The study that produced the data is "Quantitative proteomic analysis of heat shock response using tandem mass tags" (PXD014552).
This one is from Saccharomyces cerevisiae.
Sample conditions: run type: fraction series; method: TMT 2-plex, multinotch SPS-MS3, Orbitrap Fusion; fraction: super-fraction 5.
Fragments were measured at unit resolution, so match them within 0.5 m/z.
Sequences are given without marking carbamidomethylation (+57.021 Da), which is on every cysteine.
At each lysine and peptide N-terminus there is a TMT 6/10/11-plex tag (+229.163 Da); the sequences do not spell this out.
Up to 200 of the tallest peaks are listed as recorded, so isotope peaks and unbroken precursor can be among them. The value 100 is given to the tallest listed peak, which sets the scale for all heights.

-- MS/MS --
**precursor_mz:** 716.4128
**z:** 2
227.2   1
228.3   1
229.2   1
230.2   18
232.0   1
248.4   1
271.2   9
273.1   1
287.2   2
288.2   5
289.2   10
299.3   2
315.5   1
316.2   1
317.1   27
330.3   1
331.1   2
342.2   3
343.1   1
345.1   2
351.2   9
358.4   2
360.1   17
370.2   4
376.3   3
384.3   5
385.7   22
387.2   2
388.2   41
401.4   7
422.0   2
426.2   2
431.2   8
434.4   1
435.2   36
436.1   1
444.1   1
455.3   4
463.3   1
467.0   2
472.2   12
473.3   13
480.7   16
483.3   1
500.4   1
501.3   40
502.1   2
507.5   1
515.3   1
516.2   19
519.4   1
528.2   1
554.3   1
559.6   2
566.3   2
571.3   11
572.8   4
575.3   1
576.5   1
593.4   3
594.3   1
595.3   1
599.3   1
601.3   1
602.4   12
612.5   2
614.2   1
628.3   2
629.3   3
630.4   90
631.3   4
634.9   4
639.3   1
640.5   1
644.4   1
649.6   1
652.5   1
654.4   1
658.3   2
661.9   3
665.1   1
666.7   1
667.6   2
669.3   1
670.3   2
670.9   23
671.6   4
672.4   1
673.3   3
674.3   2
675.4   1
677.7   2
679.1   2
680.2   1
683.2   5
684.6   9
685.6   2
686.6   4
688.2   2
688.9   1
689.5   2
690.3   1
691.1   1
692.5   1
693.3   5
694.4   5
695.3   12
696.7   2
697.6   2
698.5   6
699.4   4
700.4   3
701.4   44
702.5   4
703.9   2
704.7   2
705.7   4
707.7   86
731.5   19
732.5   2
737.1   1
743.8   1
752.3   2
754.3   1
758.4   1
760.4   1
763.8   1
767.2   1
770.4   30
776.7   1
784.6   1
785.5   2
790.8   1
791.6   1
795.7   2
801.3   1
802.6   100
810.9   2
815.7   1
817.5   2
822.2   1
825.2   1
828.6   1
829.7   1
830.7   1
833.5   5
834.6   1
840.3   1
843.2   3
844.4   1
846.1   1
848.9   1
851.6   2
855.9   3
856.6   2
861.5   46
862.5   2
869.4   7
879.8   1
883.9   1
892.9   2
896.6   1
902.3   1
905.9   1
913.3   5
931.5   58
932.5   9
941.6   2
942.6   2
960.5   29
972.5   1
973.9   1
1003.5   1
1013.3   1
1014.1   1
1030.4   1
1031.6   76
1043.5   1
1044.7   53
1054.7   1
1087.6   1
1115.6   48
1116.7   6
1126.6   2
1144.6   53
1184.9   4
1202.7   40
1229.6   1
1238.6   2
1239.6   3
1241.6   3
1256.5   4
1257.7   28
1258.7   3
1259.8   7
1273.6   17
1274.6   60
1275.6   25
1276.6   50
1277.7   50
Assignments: 288.2 -> y2 +LR; 401.4 -> y3 +I; 472.2 -> y4 +A; 571.3 -> y5 +V; 731.5 -> y6 +C; 802.6 -> y7 +A; 931.5 -> y8 +E; 1044.7 -> y9 +L; 1115.6 -> y10 +A; 317.1 -> b1 +S; 388.2 -> b2 +A; 501.3 -> b3 +L; 630.4 -> b4 +E; 701.4 -> b5 +A; 861.5 -> b6 +C; 960.5 -> b7 +V; 1031.6 -> b8 +A; 1144.6 -> b9 +I; 1257.7 -> b10 +L; 271.2 -> y2-NH3; 384.3 -> y3-NH3; 455.3 -> y4-NH3; 785.5 -> y7-NH3; 370.2 -> b2-H2O; 289.2 -> a1; 473.3 -> a3; 602.4 -> a4; 833.5 -> a6; 707.7 -> prec-H2O++; 631.3 -> b4 13C; 702.5 -> b5 13C; 732.5 -> y6 13C; 862.5 -> b6 13C; 932.5 -> y8 13C; 1258.7 -> b10 13C
Leading candidate: SALEACVAILR
Estimated probability: 99%
Chemical formula: C59[13C]4H111N16[15N]O18S
Calculated monoisotopic mass: 1430.8118 Da
Protein match: T-complex protein 1 subunit alpha (TCP1, P12612)
Position in protein: 530-540
Stretches of unproven order: none